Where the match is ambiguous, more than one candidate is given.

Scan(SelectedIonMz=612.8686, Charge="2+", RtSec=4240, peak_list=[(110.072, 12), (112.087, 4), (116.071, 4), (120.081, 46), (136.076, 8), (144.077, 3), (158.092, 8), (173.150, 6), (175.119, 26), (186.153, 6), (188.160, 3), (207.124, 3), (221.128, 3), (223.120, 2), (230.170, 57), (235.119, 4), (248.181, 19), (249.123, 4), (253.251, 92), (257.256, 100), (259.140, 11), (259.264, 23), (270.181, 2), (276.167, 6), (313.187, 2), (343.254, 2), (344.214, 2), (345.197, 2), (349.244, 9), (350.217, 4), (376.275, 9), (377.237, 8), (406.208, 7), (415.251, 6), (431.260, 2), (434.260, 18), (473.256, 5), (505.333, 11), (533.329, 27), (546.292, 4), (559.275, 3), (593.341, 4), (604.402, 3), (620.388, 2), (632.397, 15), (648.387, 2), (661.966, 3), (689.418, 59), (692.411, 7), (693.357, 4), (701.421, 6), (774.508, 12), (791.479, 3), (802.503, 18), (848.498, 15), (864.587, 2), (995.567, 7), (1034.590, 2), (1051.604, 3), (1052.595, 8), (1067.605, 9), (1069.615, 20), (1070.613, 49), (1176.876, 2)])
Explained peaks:
112.087  imm(R-NH3)
120.081  imm(F)
158.092  y1-NH3+
175.119  y1+
230.170  whole tag
259.140  y2-NH3+
270.181  internal-VGL
276.167  y2+
313.187  internal-GVVG
349.244  a1+
377.237  b1+
406.208  y3-NH3+
434.260  b2+
505.333  a3+
533.329  b3+
593.341  y5+
604.402  a4+
632.397  b4+
689.418  b5+
692.411  y6+
774.508  a6+
791.479  y7+
802.503  b6+
848.498  y8+
Ranking: {"(+229.16)-FGVVGLFTR": 0.99}
Formula: C56[13C]4H94N13[15N]O13; Theoretical neutral mass: 1223.7229 Da; Error: -0.2 ppm; Share of listed intensity explained: 45%; Bond coverage: 8 of 8; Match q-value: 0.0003; Protein: Mitochondrial phosphate carrier protein 3 (KIW84_033143, A0A9D5AZK3); Protein's organism: Pisum sativum; Observed mass: 1223.723 Da; Order not shown by the fragments: none

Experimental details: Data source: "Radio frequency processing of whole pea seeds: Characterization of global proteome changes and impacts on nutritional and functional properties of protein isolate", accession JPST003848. The sample analysed here came from Lathyrus oleraceus subsp. oleraceus. Conditions of this sample: material: seed protein isolate. Proteolytic enzyme: trypsin. The instrument used was Q Exactive.